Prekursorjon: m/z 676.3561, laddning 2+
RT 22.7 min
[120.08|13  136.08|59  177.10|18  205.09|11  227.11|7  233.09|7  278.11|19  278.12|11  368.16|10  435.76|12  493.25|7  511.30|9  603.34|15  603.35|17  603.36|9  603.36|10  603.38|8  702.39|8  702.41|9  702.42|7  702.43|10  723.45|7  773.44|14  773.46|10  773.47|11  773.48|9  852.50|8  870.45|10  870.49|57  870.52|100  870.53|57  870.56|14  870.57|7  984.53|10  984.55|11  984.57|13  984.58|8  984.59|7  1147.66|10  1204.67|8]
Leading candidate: GFYNPAVSRIVE
Confidence: firm
Modified residues: none
Molecular formula: C62H94N16O18
Calculated mass: 1350.6932 Da
Error: +3.3 ppm
Backbone bonds with an ion: 7 of 11
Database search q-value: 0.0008
Protein: Calcium-transporting ATPase type 2C member 1 (ATP2C1, P98194)
Protein's organism: Homo sapiens
Neutral mass: 1350.698 Da
Fragment matches: 136.08 [imm. Y], 177.10 [a2], 205.09 [b2], 368.16 [b3], 435.76 [y8++], 511.30 [internal PAVSR], 603.35 [y5], 702.41 [y6], 773.46 [y7], 852.50 [y8-H2O], 870.49 [y8], 984.55 [y9], 1204.67 [b11]

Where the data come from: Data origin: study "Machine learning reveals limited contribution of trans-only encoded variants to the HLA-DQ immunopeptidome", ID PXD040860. Taxon: Homo sapiens. Sample details: run type: fraction series; strain: IHW09075; material: HLA-homozygous B lymphoblastoid cells; medium: RPMI with 15% fetal bovine serum and sodium pyruvate; extract: HLA-DQ-bound peptides (SPVL3 antibody affinity eluate); fraction: RP-HPLC fraction 22. No protease was used to prepare these peptides. Acquired on TripleTOF 5600.